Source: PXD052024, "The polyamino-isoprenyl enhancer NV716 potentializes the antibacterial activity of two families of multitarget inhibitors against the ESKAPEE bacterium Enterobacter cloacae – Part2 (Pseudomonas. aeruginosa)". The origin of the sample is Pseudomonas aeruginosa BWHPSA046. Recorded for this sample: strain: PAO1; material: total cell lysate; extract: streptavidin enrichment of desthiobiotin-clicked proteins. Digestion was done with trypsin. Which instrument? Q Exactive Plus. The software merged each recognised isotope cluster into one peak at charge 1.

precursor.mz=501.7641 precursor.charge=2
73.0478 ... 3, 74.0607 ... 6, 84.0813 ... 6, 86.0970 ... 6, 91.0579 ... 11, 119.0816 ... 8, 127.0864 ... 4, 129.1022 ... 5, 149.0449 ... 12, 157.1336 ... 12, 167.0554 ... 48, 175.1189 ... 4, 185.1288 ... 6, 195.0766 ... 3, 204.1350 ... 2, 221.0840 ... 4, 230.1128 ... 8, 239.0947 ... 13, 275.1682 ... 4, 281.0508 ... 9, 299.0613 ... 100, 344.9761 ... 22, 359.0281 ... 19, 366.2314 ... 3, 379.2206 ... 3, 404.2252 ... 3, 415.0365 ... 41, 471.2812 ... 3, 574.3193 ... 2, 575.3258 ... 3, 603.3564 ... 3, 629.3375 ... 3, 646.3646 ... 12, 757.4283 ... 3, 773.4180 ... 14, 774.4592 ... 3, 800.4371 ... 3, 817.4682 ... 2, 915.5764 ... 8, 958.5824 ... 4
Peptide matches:
- TQAQLDAAGK: good
Mods: none
Precursor error: -0.5 ppm
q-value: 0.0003
Organism: Pseudomonas aeruginosa
Observed mass: 1001.514 Da
Residues the ladder does not order: T1-Q2, A3-Q4, L5-A7, G9-K10
Marked peaks:
73.0478 ... 3 (unknown), 74.0607 ... 6 (a1), 84.0813 ... 6 (imm(K-NH3)), 86.0970 ... 6 (imm(L/I)), 91.0579 ... 11 (unknown), 119.0816 ... 8 (unknown), 127.0864 ... 4 (unknown), 129.1022 ... 5 (y1-H2O), 149.0449 ... 12 (unknown), 157.1336 ... 12 (unknown), 167.0554 ... 48 (unknown), 175.1189 ... 4 (unknown), 185.1288 ... 6 (unknown), 195.0766 ... 3 (unknown), 204.1350 ... 2 (y2), 221.0840 ... 4 (unknown), 230.1128 ... 8 (b2), 239.0947 ... 13 (unknown), 275.1682 ... 4 (y3), 281.0508 ... 9 (unknown), 299.0613 ... 100 (unknown), 344.9761 ... 22 (unknown), 359.0281 ... 19 (unknown), 366.2314 ... 3 (unknown), 379.2206 ... 3 (unknown), 404.2252 ... 3 (unknown), 415.0365 ... 41 (unknown), 471.2812 ... 3 (unknown), 574.3193 ... 2 (y6), 575.3258 ... 3 (unknown), 603.3564 ... 3 (unknown), 629.3375 ... 3 (unknown), 646.3646 ... 12 (unknown), 757.4283 ... 3 (unknown), 773.4180 ... 14 (y8), 774.4592 ... 3 (unknown), 800.4371 ... 3 (unknown), 817.4682 ... 2 (unknown), 915.5764 ... 8 (unknown), 958.5824 ... 4 (unknown)